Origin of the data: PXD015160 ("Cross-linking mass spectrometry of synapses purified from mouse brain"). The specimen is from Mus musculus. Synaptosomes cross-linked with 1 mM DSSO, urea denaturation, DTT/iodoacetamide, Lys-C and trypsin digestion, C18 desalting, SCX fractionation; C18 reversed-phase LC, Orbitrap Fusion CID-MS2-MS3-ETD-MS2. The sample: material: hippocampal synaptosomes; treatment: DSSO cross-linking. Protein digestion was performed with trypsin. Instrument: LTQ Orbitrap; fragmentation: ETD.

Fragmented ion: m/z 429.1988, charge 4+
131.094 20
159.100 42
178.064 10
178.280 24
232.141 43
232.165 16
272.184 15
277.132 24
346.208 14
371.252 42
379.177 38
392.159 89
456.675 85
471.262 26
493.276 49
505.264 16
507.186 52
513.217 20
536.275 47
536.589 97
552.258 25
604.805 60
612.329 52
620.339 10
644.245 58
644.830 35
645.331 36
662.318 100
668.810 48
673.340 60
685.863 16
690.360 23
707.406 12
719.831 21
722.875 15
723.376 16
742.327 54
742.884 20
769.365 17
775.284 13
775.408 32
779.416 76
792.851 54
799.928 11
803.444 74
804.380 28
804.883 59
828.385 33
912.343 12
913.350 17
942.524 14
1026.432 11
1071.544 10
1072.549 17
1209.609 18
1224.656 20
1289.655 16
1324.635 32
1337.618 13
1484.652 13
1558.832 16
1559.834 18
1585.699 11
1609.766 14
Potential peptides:
* C[+57.0215]VDDHMHLIPTM[+15.9949]TK [99%]
Formula: C71H116N20O23S3 | Precursor mass error: -1.4 ppm | Explained intensity: 50% | Backbone bonds with an ion: 11 of 13 | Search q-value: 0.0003 | Neutral mass: 1712.766 Da | Residues whose order the peaks leave open: I9-T11
Fragment annotation: 131.094 z1; 178.064 c1; 232.141 z2; 277.132 c2; 379.177 z3; 392.159 c3; 456.675 c7^2+; 507.186 c4; 513.217 c8^2+; 536.275 z9^2+; 604.805 z10^2+; 644.245 c5; 662.318 z11^2+; 668.810 c11^2+; 690.360 z6; 719.831 z12^2+; 742.327 c12^2+; 769.365 z13^2+; 775.284 c6; 792.851 c13^2+; 803.444 z7; 912.343 c7; 1071.544 z9; 1072.549 z9+H; 1209.609 z10+H; 1324.635 z11+H